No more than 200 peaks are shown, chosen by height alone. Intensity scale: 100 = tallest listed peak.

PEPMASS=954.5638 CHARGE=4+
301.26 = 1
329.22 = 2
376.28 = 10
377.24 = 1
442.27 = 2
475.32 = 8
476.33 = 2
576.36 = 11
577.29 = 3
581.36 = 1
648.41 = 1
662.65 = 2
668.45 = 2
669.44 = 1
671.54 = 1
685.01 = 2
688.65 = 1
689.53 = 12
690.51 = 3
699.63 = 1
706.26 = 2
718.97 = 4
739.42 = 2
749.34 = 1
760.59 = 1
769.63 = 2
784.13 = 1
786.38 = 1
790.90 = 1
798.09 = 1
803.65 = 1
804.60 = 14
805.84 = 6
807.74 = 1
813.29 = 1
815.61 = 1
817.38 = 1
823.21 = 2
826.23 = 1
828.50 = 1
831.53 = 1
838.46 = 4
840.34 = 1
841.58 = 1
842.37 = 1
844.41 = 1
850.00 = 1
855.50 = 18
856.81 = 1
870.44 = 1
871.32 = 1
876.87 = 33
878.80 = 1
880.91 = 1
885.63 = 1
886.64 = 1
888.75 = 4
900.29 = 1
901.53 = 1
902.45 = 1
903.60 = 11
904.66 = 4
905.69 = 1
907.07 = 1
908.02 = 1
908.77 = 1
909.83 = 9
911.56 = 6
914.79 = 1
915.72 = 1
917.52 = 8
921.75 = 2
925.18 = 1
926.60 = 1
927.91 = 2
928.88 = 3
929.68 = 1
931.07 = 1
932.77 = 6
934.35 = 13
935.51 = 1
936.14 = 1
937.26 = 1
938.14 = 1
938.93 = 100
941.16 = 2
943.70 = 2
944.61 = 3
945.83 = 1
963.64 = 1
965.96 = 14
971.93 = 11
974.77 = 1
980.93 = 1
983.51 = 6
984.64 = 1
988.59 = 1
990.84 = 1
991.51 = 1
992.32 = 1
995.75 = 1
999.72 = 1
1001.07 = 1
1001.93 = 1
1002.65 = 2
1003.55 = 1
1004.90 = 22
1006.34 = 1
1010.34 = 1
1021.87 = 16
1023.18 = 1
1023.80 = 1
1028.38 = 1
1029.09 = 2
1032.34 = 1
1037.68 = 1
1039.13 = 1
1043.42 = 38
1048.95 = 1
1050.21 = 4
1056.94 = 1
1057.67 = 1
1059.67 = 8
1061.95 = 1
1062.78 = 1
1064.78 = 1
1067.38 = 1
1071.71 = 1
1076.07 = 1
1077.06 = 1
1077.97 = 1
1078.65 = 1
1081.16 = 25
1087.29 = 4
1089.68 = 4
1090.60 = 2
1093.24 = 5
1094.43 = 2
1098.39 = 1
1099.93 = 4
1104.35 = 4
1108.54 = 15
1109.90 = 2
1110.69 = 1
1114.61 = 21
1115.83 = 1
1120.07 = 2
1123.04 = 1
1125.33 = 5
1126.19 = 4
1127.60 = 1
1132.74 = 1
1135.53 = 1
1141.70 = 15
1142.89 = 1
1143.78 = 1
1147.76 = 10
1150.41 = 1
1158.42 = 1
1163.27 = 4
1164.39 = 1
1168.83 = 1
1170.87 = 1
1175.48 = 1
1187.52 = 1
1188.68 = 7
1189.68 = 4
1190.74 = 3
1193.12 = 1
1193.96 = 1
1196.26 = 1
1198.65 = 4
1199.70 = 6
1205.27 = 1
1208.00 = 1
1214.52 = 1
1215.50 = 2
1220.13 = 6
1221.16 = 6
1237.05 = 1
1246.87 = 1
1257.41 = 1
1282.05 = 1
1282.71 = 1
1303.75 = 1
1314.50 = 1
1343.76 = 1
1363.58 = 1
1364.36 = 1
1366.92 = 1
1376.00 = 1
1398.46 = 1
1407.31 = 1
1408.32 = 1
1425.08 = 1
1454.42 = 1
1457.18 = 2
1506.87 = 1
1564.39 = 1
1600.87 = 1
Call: (tmt)-VLPELQGK(tmt)LTGM(ox)AFRVPTVDVSVVDLTVK(tmt)
Reliability: almost certain, 99%
Alternative assignments: none close
PTMs: a TMT 6/10/11-plex tag on the N-terminus, a TMT 6/10/11-plex tag on K8, oxidation on M12 and a TMT 6/10/11-plex tag on K29
Calculated monoisotopic mass: 3814.2251 Da
Precursor error: +0.3 ppm
Intensity explained: 50%
Precursor neutral mass: 3814.226 Da
Residues the ladder does not order: V1-L2, P3-E4, L5-L9, G11-D20
Peak annotations: 938.93 = b22+++; 1043.42 = b25+++; 876.87 = b20+++; 1004.90 = b24+++; 1114.61 = b27+++; 1108.54 = b16++ or b27-H2O+++; 804.60 = y5; 689.53 = y4; 576.36 = y3; 903.60 = y6; 1147.76 = b17-H2O++ or b28+++; 376.28 = y1; 909.83 = b21+++; 475.32 = y2; 1188.68 = y9; 718.97 = b9++; 1189.68 = y9 isotope; 904.66 = y6 isotope; 1089.68 = y8; 690.51 = y4 isotope; 577.29 = y3 isotope; 442.27 = b2; 1002.65 = y7; 668.45 = b4; 769.63 = b10++; 1090.60 = y8 isotope; 476.33 = y2 isotope; 377.24 = y1 isotope; 1003.55 = y7 isotope; 669.44 = b4 isotope

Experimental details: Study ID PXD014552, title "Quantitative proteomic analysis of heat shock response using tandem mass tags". The material is from Saccharomyces cerevisiae. Sample conditions: run type: fraction series; method: TMT 2-plex, multinotch SPS-MS3, Orbitrap Fusion; fraction: super-fraction 8. Fragment m/z values are accurate only to about 0.5.